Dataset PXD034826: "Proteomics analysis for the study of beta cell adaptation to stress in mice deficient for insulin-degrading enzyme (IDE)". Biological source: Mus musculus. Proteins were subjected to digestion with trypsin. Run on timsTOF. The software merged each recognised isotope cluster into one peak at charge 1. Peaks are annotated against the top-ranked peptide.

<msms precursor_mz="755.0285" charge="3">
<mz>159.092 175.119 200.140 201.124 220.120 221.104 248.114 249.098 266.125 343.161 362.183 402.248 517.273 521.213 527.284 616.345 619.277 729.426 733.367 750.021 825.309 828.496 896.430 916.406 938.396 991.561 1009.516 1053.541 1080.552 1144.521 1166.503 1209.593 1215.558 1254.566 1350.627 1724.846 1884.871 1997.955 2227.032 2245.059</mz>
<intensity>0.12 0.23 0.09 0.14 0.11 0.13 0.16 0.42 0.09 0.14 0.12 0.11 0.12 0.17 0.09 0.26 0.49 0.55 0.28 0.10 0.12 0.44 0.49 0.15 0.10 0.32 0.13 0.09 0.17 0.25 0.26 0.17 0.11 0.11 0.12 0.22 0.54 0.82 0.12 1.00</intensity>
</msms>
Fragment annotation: 175.119: y1 | 248.114: b2-H2O | 249.098: b2-NH3 | 266.125: b2 | 362.183: b3-NH3 | 521.213: y4 | 619.277: b11-NH3++ | 733.367: y6 | 896.430: y7 | 916.406: b8-NH3 | 1009.516: y8 | 1080.552: y9 | 1166.503: b10-NH3 | 1254.566: b11 | 1350.627: b12-NH3 | 1724.846: y15 | 1884.871: y16 | 1997.955: y17
Likeliest peptide: QHLC[Carbamidomethyl]GSHLVEALYLVC[Carbamidomethyl]GER and a sodium ion in place of a proton (+21.982 Da), position not fixed by the fragments (prob. 0.90)
Protein match: Insulin-2 (Ins2, P01326) | Species: Mus musculus | Observed mass: 2262.064 Da